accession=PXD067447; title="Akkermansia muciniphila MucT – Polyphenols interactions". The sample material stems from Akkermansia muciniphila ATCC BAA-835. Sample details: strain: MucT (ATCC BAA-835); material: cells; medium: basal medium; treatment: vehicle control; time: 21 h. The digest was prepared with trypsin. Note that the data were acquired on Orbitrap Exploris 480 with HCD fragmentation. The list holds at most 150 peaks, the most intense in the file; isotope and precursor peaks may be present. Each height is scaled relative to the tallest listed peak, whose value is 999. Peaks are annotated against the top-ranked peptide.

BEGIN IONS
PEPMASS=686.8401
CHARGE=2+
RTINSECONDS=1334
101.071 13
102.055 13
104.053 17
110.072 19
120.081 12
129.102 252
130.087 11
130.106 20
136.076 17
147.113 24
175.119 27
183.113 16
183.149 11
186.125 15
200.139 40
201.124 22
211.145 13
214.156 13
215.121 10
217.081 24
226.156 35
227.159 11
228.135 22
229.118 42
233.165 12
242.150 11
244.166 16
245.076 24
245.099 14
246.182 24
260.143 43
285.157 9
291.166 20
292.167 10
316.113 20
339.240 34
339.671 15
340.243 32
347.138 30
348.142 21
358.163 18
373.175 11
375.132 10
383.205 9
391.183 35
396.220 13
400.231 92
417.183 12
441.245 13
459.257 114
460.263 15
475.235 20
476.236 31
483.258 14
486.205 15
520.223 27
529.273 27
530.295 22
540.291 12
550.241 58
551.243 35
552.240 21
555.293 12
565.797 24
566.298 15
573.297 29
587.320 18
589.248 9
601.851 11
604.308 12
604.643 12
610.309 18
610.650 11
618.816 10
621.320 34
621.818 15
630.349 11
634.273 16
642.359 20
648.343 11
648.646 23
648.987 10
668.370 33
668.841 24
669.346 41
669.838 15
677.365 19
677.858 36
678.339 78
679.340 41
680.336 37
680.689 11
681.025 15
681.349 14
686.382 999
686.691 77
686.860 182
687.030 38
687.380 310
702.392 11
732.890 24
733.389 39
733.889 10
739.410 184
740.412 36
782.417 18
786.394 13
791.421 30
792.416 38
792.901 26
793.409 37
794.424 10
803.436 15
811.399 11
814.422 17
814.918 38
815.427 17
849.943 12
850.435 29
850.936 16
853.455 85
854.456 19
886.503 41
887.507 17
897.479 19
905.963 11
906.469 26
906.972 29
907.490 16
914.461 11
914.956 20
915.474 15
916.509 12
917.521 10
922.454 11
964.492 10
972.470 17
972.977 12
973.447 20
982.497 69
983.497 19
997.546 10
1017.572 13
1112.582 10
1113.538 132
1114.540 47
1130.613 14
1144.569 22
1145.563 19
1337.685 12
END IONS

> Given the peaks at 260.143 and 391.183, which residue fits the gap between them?
The gap equals 131.040 and corresponds to methionine (M), which has a residue mass of 131.040.

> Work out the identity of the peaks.
175.119 y1; 400.231 y4; 529.273 y5; 642.359 y6; 739.410 y7; 853.455 y8; 982.497 y9; 1113.538 y10; 621.320 y11++; 260.143 b2; 391.183 b3; 520.223 b4; 634.273 b5; 973.447 b8; 383.205 y4-NH3; 964.492 y9-H2O; 373.175 b3-H2O; 375.132 internal MEN; 102.055 immonium E; 104.053 immonium M; 621.818 y11++ isotope; 740.412 y7 isotope; 854.456 y8 isotope; 983.497 y9 isotope; 1114.540 y10 isotope

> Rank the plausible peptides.
MKMENPLEPAGR
Certainty: 0.99
Probable co-eluting peptide: GALLTLTGKEAAAR [z=2] - 242.150 b3; 702.392 y7; 803.436 y8; 1017.572 y10